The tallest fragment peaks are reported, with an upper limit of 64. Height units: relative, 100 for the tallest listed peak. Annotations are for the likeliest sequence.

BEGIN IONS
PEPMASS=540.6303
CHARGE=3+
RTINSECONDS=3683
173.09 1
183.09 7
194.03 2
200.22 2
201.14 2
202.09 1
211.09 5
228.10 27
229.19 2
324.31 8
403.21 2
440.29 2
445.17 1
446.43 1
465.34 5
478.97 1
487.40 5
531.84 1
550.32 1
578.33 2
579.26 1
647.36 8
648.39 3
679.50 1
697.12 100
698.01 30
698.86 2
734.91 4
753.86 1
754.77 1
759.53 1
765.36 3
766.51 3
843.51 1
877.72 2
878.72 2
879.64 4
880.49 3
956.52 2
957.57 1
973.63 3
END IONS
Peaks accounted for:
200.22 a2
211.09 b2-NH3
228.10 b2
324.31 y5²⁺
403.21 y3
487.40 b9²⁺
647.36 y5
697.12 y12²⁺
956.52 b9-NH3
957.57 b9-NH3 isotope
973.63 b9
Matches: {"LNPGPHLMLPFIDR": "secure, 99%"}
Mods: none | Theoretical neutral mass: 1618.8654 Da | Bonds covered: 3 of 13 | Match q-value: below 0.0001 | Organism: Cutibacterium granulosum | Neutral mass: 1618.869 Da

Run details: Derived from Cutibacterium granulosum DSM 20700. Protein cleavage by trypsin. Fragmentation was carried out by CID, with Orbitrap Fusion Lumos as the instrument. Fragment tolerance: 0.5 m/z.